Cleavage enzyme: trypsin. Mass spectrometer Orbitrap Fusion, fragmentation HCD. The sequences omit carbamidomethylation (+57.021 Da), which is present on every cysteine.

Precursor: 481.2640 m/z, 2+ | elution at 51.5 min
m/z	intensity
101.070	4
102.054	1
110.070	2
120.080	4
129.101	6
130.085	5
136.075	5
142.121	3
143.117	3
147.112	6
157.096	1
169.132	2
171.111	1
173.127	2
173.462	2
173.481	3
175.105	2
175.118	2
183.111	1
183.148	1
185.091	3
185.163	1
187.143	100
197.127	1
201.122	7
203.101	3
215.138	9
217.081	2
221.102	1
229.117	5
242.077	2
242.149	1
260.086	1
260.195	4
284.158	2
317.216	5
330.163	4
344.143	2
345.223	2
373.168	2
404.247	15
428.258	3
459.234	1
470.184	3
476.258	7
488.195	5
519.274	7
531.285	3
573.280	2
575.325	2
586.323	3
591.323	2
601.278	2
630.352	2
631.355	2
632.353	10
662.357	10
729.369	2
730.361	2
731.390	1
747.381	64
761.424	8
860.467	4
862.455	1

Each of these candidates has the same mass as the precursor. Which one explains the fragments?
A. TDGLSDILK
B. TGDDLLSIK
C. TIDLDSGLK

Best fit: C
Count of matched b and y ions: 4 for A, 3 for B and 10 for C.

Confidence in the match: 99%
What each peak is:
129.101 → y1-H2O
130.085 → y1-NH3
143.117 → int. GL-CO
147.112 → y1
171.111 → int. GL
187.143 → a2
197.127 → b2-H2O
201.122 → int. ID-CO
215.138 → b2
229.117 → int. ID
242.077 → int. DSG-H2O
260.086 → int. DSG
260.195 → y2
317.216 → y3
330.163 → b3
344.143 → int. DLD
373.168 → int. LDSG
404.247 → y4
519.274 → y5
632.353 → y6
729.369 → y7-H2O
730.361 → y7-NH3
747.381 → y7
860.467 → y8